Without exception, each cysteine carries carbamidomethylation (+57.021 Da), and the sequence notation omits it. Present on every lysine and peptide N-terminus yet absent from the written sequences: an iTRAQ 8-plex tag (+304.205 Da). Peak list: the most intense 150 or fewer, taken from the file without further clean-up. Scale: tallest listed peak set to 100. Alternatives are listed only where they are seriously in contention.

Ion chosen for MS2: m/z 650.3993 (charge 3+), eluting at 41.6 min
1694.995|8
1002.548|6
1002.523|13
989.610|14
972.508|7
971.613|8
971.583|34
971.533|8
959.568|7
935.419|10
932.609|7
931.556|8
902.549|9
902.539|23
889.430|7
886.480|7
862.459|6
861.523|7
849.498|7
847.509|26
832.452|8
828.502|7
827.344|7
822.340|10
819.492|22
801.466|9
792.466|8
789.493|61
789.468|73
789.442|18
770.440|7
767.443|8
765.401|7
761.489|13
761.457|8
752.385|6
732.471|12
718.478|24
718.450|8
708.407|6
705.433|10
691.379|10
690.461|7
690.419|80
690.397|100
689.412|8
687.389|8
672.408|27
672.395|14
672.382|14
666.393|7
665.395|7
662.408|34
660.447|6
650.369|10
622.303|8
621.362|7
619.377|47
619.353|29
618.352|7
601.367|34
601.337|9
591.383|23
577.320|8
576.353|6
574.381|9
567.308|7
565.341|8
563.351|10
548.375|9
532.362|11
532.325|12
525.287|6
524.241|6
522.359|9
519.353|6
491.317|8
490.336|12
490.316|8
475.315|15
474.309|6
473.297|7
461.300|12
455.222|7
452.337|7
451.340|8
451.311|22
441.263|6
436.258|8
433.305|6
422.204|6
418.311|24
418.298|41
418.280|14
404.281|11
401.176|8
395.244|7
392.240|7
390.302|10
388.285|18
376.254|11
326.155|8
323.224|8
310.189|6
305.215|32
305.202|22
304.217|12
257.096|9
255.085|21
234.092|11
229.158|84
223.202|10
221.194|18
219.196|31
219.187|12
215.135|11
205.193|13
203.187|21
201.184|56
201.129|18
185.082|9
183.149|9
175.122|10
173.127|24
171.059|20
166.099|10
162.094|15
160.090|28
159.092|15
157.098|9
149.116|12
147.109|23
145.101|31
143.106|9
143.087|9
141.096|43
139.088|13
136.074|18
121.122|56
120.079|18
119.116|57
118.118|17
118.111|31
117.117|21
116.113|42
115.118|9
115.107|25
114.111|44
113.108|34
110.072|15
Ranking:
#1 LGGSAVISLEGKPL	high
Molecular formula: C74[13C]14H153N21[15N]2O25 | Monoisotopic mass: 1948.1818 Da | Share of listed intensity explained: 35% | Cleavages seen: 10 of 13 | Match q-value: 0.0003 | Order taken from the database: G3-S4, G11-K12, P13-L14
Assigned peaks:
| m/z | ion |
|---|---|
| 229.158 | y2 |
| 718.478 | y4 |
| 847.509 | y5 |
| 418.298 | b1 |
| 475.315 | b2 |
| 619.377 | b4 |
| 690.419 | b5 |
| 789.468 | b6 |
| 902.549 | b7 |
| 989.610 | b8 |
| 601.367 | b4-H2O |
| 672.395 | b5-H2O |
| 971.583 | b8-H2O |
| 390.302 | a1 |
| 761.489 | a6 |
| 305.215 | intact tag |
| 113.108 | tag reporter |
| 114.111 | tag reporter |
| 115.107 | tag reporter |
| 115.118 | tag reporter |
| 116.113 | tag reporter |
| 117.117 | tag reporter |
| 118.111 | tag reporter |
| 118.118 | tag reporter |
| 119.116 | tag reporter |
| 121.122 | tag reporter |

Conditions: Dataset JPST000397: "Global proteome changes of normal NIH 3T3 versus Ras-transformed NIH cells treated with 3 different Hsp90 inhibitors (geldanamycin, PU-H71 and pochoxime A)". Origin (species): Mus musculus. Sample details: material: cultured fibroblast cells; time: 24 h treatment; medium: DMEM with 10% fetal bovine serum; mixed in run: normal NIH-3T3 and Ras-transformed NIH-3T3 cells treated with vehicle (DMSO), geldanamycin, PU-H71 or pochoxime A. Digested with trypsin. Note that the instrument was TripleTOF 5600.